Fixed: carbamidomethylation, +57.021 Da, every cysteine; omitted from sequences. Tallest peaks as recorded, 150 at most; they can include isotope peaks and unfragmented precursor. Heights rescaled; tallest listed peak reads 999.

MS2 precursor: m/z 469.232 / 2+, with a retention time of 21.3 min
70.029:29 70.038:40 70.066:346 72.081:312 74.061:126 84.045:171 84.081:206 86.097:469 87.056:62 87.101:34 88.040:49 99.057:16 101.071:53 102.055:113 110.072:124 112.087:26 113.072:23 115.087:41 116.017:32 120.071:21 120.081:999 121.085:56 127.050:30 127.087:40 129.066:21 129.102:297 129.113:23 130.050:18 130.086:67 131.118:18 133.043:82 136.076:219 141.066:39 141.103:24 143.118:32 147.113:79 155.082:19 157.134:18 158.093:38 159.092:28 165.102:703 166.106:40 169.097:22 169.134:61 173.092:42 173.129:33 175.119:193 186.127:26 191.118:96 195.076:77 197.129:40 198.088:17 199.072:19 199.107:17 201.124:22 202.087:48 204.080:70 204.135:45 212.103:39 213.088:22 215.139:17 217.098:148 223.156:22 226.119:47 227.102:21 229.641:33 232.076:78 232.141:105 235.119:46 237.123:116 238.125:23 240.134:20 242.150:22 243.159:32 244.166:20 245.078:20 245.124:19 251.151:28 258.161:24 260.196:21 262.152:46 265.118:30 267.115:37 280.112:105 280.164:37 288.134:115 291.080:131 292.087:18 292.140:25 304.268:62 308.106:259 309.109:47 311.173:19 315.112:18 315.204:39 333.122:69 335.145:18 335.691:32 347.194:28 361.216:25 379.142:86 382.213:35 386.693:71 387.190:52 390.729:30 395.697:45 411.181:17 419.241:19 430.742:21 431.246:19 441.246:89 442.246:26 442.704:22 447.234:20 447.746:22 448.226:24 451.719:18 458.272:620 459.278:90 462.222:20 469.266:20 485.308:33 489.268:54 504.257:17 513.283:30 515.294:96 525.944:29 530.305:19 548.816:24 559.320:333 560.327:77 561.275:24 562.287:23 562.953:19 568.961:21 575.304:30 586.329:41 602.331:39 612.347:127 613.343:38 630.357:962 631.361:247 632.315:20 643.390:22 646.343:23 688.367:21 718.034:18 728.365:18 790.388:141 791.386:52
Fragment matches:
175.119 y1 +R
262.152 y2 +S
361.216 y3 +V
458.272 y4 +P
229.641 y4++
559.320 y5 +T
280.164 y5++
630.357 y6 +A
790.388 y7 +C
395.697 y7++
308.106 b2 +FC
379.142 b3 +A
158.093 y1-NH3
245.124 y2-NH3
441.246 y4-NH3
612.347 y6-H2O
386.693 y7-H2O++
280.112 a2
155.082 internal-AT-H2O
169.134 internal-PV-CO
173.092 internal-AT
197.129 internal-PV
199.107 internal-TP
204.080 internal-CA-CO
232.076 internal-CA
315.112 internal-CAT-H2O
333.122 internal-CAT
70.066 P immonium
72.081 V immonium
74.061 T immonium
112.087 R-NH3 immonium
120.081 F immonium
129.113 R immonium
133.043 C(cam) immonium
121.085 F immonium isotope
309.109 b2 isotope
387.190 y7-H2O++ isotope
442.246 y4-NH3 isotope
459.278 y4 isotope
560.327 y5 isotope
631.361 y6 isotope
791.386 y7 isotope
Best hit: FCATPVSR
Confidence: very strong
Runners-up: none
Chemical formula: C40H64N12O12S; Backbone bonds with an ion: 7 of 7; Source protein: GDA1/CD39 (Nucleoside phosphatase) family protein (TGGT1_277720, S7V0B7); Position in protein: 712-719; Protein's organism: Toxoplasma gondii; Neutral mass: 936.449 Da; Order not fixed by the main ion series: none

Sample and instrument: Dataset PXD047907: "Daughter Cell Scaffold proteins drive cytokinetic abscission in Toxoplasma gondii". Origin (species): Toxoplasma gondii GT1. Tachyzoite lysates immunoprecipitated with anti-HA (Protein A beads); inputs urea/trypsin digested, IPs digested with iST kit (Trypsin/LysC); nanoLC C18 90 min gradient on Q Exactive HF, DDA top20 HCD. Conditions of this sample: material: tachyzoites. Peptides were produced with trypsin as the protease.